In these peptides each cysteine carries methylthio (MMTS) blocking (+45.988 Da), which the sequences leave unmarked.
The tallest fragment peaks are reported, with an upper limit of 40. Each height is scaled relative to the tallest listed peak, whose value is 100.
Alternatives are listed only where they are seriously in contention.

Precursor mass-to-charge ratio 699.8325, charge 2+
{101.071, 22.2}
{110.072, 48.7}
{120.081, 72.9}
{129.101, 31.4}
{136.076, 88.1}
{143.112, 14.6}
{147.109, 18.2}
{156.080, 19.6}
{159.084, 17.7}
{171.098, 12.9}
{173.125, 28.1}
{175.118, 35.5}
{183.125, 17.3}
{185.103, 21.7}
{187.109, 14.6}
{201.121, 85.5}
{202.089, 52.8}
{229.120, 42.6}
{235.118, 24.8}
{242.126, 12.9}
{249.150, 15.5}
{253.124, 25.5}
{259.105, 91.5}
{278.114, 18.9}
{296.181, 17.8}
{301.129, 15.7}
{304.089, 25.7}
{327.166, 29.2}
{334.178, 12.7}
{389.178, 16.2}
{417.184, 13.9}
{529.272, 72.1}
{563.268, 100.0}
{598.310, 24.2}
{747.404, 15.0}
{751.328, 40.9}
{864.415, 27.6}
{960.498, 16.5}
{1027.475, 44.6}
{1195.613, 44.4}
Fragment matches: 563.268 y5, 751.328 y7 +GM, 864.415 y8 +L, 1027.475 y9 +Y, 259.105 b3 +SNG, 129.101 y1-H2O, 334.178 int. GIY, 136.076 imm. Y
Proposed peptide: SNGIYLGMPGCLK (confidence 90%)
Elemental formula: C60H99N15O17S3
Theoretical neutral mass: 1397.6505 Da
Mass error: -0.1 ppm
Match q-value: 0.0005
From protein: Endoplasmic reticulum resident protein 29 (ERP29, P81628)
Location: 138-150
Order not fixed by the main ion series: S1-G3, G7-M8, P9-K13

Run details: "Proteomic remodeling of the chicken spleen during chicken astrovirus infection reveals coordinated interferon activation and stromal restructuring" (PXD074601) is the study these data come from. The analysed material came from Gallus gallus. Experimental condition: strain: specific-pathogen-free White Leghorn; material: spleen; time: 4 days post-infection. Digestion of the proteins employed trypsin. Instrument for these spectra: Q Exactive.